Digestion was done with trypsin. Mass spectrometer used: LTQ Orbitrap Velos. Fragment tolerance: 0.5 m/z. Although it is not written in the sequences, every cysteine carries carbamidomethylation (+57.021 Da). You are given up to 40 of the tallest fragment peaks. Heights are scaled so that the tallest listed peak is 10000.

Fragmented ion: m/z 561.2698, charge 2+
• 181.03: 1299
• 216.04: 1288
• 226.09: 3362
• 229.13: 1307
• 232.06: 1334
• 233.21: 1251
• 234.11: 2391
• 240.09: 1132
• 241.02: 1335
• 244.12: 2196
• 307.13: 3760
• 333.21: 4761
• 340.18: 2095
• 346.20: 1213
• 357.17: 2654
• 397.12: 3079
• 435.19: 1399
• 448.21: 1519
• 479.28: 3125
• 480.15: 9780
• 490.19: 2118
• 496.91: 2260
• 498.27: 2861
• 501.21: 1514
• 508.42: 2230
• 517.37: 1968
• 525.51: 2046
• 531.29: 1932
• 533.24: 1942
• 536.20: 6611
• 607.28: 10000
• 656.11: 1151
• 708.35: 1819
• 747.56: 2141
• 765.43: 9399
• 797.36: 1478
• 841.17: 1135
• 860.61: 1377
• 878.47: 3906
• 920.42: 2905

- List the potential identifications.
  QDLGTATQCK
Match confidence: confident

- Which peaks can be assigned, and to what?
  216.04 (a2), 226.09 (b2-H2O), 244.12 (b2), 307.13 (y2), 340.18 (b3-NH3), 357.17 (b3), 397.12 (b4-NH3), 435.19 (y3), 498.27 (b5-NH3), 536.20 (y4), 607.28 (y5), 708.35 (y6), 765.43 (y7), 797.36 (b8-H2O), 878.47 (y8)

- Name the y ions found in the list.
  y2, y3, y4, y5, y6, y7 and y8.

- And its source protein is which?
  Nucleolar protein family a member-like protein (CGC20_20610, A0A3S7X8I5), residues 107 to 116.